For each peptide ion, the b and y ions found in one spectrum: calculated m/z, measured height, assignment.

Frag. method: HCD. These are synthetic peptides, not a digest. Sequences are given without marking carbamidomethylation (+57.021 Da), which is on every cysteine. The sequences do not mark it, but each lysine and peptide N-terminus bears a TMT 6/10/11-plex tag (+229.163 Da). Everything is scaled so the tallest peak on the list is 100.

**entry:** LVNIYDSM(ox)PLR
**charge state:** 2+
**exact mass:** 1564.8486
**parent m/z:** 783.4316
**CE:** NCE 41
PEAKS
175.119 = 74% "y(1)" | 288.203 = 4% "y(2)" | 343.254 = 100% "b(1)" | 385.256 = 36% "y(3)" | 442.323 = 40% "b(2)" | 556.366 = 86% "b(3)" | 619.323 = 5% "y(5)" | 669.450 = 54% "b(4)" | 832.513 = 11% "b(5)" | 947.540 = 44% "b(6)"
1034.572 = 16% "b(7)"
$$$$

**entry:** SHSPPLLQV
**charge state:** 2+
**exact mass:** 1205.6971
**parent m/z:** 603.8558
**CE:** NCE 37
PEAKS
118.086 = 2% "y(1)" | 246.145 = 13% "y(2)" | 317.202 = 8% "b(1)" | 319.677 = 34% "b(4)++" | 359.229 = 2% "y(3)" | 368.203 = 26% "b(5)++" | 424.745 = 73% "b(6)++" | 454.261 = 32% "b(2)" | 481.287 = 13% "b(7)++" | 541.293 = 100% "b(3)"
545.316 = 4% "b(8)++" | 569.366 = 2% "y(5)" | 638.346 = 4% "b(4)" | 666.419 = 9% "y(6)" | 735.399 = 2% "b(5)" | 848.483 = 34% "b(6)" | 961.567 = 18% "b(7)" | 1089.625 = 1% "b(8)"
$$$$

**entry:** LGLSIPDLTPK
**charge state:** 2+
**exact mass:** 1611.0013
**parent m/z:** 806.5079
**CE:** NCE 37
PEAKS
343.254 = 16% "b(1)" | 376.276 = 9% "y(1)" | 400.276 = 16% "b(2)" | 473.328 = 100% "y(2)" | 513.360 = 24% "b(3)" | 574.376 = 14% "y(3)" | 600.392 = 66% "b(4)" | 687.460 = 25% "y(4)" | 713.476 = 41% "b(5)" | 802.487 = 3% "y(5)"
899.540 = 56% "y(6)" | 925.556 = 25% "b(7)" | 1012.624 = 4% "y(7)" | 1038.640 = 8% "b(8)" | 1099.656 = 5% "y(8)" | 1139.687 = 11% "b(9)" | 1212.740 = 1% "y(9)" | 1269.762 = 5% "y(10)"
$$$$

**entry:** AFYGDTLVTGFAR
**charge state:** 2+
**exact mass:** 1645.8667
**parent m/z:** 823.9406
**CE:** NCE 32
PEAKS
175.119 = 49% "y(1)" | 246.156 = 6% "y(2)" | 301.207 = 90% "b(1)" | 393.224 = 5% "y(3)" | 448.276 = 66% "b(2)" | 450.246 = 11% "y(4)" | 490.264 = 11% "y(9)++" | 551.294 = 17% "y(5)" | 611.339 = 32% "b(3)" | 650.362 = 10% "y(6)"
668.361 = 9% "b(4)" | 763.446 = 10% "y(7)" | 783.387 = 91% "b(5)" | 864.494 = 100% "y(8)" | 884.435 = 33% "b(6)" | 979.521 = 12% "y(9)" | 997.519 = 43% "b(7)" | 1036.542 = 40% "y(10)" | 1096.588 = 28% "b(8)" | 1197.635 = 9% "b(9)"
1199.605 = 39% "y(11)" | 1254.657 = 9% "b(10)" | 1346.674 = 43% "y(12)" | 1401.725 = 7% "b(11)" | 1472.762 = 14% "b(12)"
$$$$

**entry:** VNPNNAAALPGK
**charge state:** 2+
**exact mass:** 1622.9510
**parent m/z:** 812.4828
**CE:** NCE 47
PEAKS
329.239 = 83% "b(1)" | 376.276 = 37% "y(1)" | 433.297 = 15% "y(2)" | 443.282 = 73% "b(2)" | 530.350 = 100% "y(3)" | 540.334 = 6% "b(3)" | 643.434 = 10% "y(4)" | 654.377 = 9% "b(4)" | 714.471 = 4% "y(5)" | 768.420 = 14% "b(5)"
785.508 = 3% "y(6)" | 839.457 = 12% "b(6)" | 910.494 = 12% "b(7)" | 981.531 = 6% "b(8)"
$$$$

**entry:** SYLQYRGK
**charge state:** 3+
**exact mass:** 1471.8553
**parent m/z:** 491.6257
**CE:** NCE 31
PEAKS
295.203 = 3% "y(3)++" | 317.202 = 9% "b(1)" | 376.276 = 24% "y(1)" | 376.734 = 8% "y(4)++" | 433.297 = 100% "y(2)" | 440.764 = 5% "y(5)++" | 480.266 = 64% "b(2)" | 497.306 = 8% "y(6)++" | 520.790 = 27% "b(6)++" | 549.301 = 5% "b(7)++"
578.837 = 23% "y(7)++" | 593.350 = 71% "b(3)" | 721.408 = 53% "b(4)" | 880.520 = 2% "y(5)" | 884.472 = 9% "b(5)"
$$$$

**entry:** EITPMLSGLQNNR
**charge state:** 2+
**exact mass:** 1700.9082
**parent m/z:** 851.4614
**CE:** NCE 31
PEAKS
175.119 = 19% "y(1)" | 289.162 = 4% "y(2)" | 359.213 = 98% "b(1)" | 403.205 = 5% "y(3)" | 472.297 = 72% "b(2)" | 531.263 = 6% "y(4)" | 565.293 = 4% "y(10)++" | 573.345 = 91% "b(3)" | 615.817 = 2% "y(11)++" | 644.347 = 3% "y(5)"
670.397 = 1% "b(4)" | 701.369 = 12% "y(6)" | 788.401 = 19% "y(7)" | 801.438 = 23% "b(5)" | 901.485 = 12% "y(8)" | 914.522 = 18% "b(6)" | 1001.554 = 9% "b(7)" | 1032.526 = 7% "y(9)" | 1058.575 = 13% "b(8)" | 1129.578 = 100% "y(10)"
1171.659 = 9% "b(9)" | 1230.626 = 42% "y(11)" | 1299.718 = 7% "b(10)" | 1343.710 = 35% "y(12)" | 1413.761 = 2% "b(11)" | 1527.804 = 7% "b(12)"
$$$$

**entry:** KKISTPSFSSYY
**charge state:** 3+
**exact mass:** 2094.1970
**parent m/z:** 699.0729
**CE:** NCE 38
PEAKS
182.081 = 59% "y(1)" | 294.218 = 3% "b(1)++" | 345.145 = 45% "y(2)" | 472.847 = 13% "b(2)++" | 529.389 = 20% "b(3)++" | 572.905 = 35% "b(4)++" | 587.428 = 12% "b(1)" | 623.429 = 82% "b(5)++" | 671.955 = 2% "b(6)++" | 715.471 = 100% "b(7)++"
789.005 = 41% "b(8)++" | 832.521 = 50% "b(9)++" | 876.037 = 23% "b(10)++" | 957.569 = 2% "b(11)++" | 1057.770 = 3% "b(3)" | 1144.802 = 3% "b(4)" | 1245.850 = 4% "b(5)"
$$$$

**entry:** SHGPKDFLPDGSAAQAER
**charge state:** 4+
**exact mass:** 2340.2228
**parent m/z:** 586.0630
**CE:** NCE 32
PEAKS
175.119 = 11% "y(1)" | 227.634 = 4% "b(2)++" | 252.132 = 2% "y(4)++" | 256.145 = 2% "b(3)++" | 287.651 = 2% "y(5)++" | 304.162 = 3% "y(2)" | 317.202 = 3% "b(1)" | 322.536 = 3% "b(5)+++" | 360.878 = 87% "b(6)+++" | 375.199 = 12% "y(3)"
409.901 = 72% "b(7)+++" | 447.596 = 39% "b(8)+++" | 454.261 = 10% "b(2)" | 479.947 = 2% "b(9)+++" | 483.300 = 3% "b(5)++" | 501.236 = 58% "y(10)++" | 503.257 = 18% "y(4)" | 511.283 = 5% "b(3)" | 518.289 = 9% "b(10)+++" | 540.814 = 38% "b(6)++"
557.778 = 1% "y(11)++" | 566.307 = 7% "b(12)+++" | 574.294 = 29% "y(5)" | 578.639 = 1% "y(14)+++" | 589.986 = 4% "b(13)+++" | 608.335 = 2% "b(4)" | 614.348 = 55% "b(7)++" | 645.331 = 16% "y(6)" | 670.890 = 100% "b(8)++" | 732.363 = 9% "y(7)"
776.930 = 7% "b(10)++" | 789.385 = 28% "y(8)" | 805.441 = 6% "b(11)++" | 848.957 = 4% "b(12)++" | 884.475 = 2% "b(13)++" | 904.412 = 31% "y(9)" | 919.994 = 2% "b(14)++" | 944.492 = 6% "y(16)++" | 1001.465 = 57% "y(10)"
$$$$